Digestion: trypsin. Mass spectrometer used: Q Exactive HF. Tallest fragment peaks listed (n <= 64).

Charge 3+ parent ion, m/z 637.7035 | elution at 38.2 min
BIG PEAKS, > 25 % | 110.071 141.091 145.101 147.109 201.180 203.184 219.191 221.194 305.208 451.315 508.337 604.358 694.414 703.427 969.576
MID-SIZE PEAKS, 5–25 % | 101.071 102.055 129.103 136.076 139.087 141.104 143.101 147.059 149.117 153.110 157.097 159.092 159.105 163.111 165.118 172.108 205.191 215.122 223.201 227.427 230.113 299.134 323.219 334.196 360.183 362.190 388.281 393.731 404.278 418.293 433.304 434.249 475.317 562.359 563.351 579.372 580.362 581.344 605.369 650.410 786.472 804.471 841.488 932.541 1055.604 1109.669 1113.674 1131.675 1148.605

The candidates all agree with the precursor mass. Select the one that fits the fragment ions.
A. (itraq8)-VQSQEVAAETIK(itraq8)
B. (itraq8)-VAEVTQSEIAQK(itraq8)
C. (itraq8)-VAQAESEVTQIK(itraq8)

Option B: (itraq8)-VAEVTQSEIAQK(itraq8).

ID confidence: 99%
Interpreted peaks: 101.071 is imm Q, 102.055 is imm E, 305.208 is whole tag, 404.278 is b1, 433.304 is y1-H2O, 451.315 is y1, 475.317 is b2, 579.372 is y2, 604.358 is b3, 650.410 is y3, 703.427 is b4, 786.472 is b5-H2O, 804.471 is b5, 932.541 is b6, 1148.605 is b8